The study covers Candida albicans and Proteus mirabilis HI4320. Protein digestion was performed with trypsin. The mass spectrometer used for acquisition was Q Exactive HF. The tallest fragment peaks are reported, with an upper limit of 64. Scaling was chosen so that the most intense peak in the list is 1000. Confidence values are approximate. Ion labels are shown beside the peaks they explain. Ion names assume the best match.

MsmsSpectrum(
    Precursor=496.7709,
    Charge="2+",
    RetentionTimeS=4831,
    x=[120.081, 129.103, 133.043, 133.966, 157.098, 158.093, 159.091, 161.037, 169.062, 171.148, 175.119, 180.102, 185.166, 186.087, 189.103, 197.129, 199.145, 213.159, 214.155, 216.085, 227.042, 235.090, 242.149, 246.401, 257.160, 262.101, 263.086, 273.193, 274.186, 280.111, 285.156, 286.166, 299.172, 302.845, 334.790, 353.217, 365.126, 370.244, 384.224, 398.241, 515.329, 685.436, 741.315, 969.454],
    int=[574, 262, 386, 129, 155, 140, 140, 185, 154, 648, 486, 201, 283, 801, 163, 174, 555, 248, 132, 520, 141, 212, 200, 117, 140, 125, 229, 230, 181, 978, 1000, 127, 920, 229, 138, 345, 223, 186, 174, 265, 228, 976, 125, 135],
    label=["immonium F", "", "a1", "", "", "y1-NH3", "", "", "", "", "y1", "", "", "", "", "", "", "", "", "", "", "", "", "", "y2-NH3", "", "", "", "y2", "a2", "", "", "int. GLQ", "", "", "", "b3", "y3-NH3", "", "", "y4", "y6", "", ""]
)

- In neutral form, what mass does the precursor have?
  The calculation (m/z − 1.00728) × 2 returns 991.527 Da.

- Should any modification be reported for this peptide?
  Yes. Modification list: carbamidomethylation on C1.

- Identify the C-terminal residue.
  Arginine, R.

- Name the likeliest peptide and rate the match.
  C[Carbamidomethyl]FGLQLVR (confidence 99%)